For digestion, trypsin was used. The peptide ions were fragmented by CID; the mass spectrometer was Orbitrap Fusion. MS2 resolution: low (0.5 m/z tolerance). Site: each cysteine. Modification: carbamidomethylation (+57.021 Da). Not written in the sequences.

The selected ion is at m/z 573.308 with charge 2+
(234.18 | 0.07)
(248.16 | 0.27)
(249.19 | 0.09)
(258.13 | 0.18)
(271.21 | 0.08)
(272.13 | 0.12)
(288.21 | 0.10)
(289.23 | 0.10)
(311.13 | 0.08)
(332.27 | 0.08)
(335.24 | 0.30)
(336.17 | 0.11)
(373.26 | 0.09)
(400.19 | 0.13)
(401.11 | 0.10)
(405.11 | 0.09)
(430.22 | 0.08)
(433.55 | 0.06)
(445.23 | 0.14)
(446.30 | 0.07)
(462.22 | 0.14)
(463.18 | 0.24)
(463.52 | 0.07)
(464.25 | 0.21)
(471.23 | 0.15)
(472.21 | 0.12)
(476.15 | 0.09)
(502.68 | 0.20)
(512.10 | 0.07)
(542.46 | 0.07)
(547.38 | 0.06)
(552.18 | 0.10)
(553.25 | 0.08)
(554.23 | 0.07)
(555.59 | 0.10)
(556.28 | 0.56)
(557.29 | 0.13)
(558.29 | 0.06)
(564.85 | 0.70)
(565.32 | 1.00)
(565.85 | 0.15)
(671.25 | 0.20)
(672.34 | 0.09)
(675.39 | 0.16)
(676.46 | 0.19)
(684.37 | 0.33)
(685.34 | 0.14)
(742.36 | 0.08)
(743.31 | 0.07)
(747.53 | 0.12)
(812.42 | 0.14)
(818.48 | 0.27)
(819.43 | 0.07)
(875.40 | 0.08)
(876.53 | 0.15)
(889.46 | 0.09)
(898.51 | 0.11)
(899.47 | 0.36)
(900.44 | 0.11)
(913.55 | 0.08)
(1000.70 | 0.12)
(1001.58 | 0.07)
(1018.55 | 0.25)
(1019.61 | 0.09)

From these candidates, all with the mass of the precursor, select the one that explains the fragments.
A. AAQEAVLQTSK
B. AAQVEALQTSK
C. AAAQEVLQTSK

A - AAQEAVLQTSK.

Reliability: 99%
Explained peaks: 234.18 y2; 271.21 b3; 335.24 y3; 400.19 b4; 445.23 y4-H2O; 463.18 y4; 471.23 b5; 675.39 y6; 875.40 y8